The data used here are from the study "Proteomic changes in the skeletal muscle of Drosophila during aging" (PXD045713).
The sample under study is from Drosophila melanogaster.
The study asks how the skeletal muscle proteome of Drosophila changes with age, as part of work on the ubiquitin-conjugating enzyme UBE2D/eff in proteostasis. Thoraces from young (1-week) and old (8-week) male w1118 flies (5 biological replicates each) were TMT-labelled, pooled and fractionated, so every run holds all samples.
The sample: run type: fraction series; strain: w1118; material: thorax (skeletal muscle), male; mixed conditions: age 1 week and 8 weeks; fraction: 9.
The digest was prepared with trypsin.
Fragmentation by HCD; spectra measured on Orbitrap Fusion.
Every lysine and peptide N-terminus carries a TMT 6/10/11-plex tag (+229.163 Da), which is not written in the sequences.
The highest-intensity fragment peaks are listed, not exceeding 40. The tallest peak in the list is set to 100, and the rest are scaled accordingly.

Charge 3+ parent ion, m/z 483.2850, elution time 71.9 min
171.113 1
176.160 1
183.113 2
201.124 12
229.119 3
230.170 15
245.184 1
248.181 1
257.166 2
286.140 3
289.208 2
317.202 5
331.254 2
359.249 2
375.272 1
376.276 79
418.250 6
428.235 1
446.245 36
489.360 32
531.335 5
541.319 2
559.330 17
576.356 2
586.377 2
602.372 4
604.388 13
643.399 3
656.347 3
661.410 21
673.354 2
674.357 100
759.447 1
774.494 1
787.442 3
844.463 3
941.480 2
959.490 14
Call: SEIDLGDIK
Reliability: 99%
Modifications: only the fixed ones; Molecular formula: C58[13C]8H112N12[15N]2O21; Precursor mass error: -0.3 ppm; Backbone bonds with an ion: 8 of 8; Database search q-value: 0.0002; Protein match: Annexin B9 (AnxB9, P22464); Position in protein: 283-291; Residues whose order the peaks leave open: none
Marked peaks:
- 376.276: y(1) +K
- 489.360: y(2) +I
- 245.184: y(2)++
- 604.388: y(3) +D
- 661.410: y(4) +G
- 774.494: y(5) +L
- 317.202: b(1) +S
- 446.245: b(2) +E
- 559.330: b(3) +I
- 674.357: b(4) +D
- 787.442: b(5) +L
- 844.463: b(6) +G
- 959.490: b(7) +D
- 359.249: y(1)-NH3
- 586.377: y(3)-H2O
- 643.399: y(4)-H2O
- 428.235: b(2)-H2O
- 541.319: b(3)-H2O
- 656.347: b(4)-H2O
- 941.480: b(7)-H2O
- 289.208: a(1)
- 418.250: a(2)
- 531.335: a(3)
- 759.447: a(5)
- 171.113: int. LG
- 201.124: int. ID-CO
- 229.119: int. ID
- 286.140: int. DLG
- 230.170: intact tag